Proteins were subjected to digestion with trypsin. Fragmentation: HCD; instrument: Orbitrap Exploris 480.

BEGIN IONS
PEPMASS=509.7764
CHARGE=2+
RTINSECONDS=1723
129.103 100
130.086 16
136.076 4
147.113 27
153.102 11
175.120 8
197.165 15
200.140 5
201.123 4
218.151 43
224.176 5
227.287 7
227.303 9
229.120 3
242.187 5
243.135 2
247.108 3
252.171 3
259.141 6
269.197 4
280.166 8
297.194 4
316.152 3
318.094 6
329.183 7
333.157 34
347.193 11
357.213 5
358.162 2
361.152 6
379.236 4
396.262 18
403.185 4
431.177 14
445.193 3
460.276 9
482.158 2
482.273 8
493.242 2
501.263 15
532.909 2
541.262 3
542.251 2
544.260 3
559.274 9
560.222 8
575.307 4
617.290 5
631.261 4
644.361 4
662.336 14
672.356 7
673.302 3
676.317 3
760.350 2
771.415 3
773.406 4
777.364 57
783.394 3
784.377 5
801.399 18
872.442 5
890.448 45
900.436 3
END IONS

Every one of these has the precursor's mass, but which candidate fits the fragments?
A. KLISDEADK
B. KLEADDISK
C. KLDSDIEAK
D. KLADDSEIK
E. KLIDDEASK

Chosen: C (KLDSDIEAK). Matching b and y ions: 5 for A, 5 for B, 14 for C, 5 for D and 5 for E.

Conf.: 85%
Other possibilities: KIDSDIEAK, probability 10%
Peak identities for the first candidate: 147.113 = y1, 218.151 = y2, 347.193 = y3, 460.276 = y4, 575.307 = y5, 662.336 = y6, 777.364 = y7, 890.448 = y8, 242.187 = b2, 357.213 = b3, 559.274 = b5, 672.356 = b6, 801.399 = b7, 872.442 = b8, 129.103 = y1-H2O, 130.086 = y1-NH3, 200.140 = y2-H2O, 201.123 = y2-NH3, 329.183 = y3-H2O, 224.176 = b2-H2O, 541.262 = b5-H2O, 542.251 = b5-NH3, 783.394 = b7-H2O, 784.377 = b7-NH3, 644.361 = a6, 773.406 = a7, 501.263 = prec-NH3 2+, 229.120 = internal-LD, 243.135 = internal-IE, 316.152 = internal-LDS, 318.094 = internal-DSD, 358.162 = internal-DIE, 431.177 = internal-LDSD, 445.193 = internal-SDIE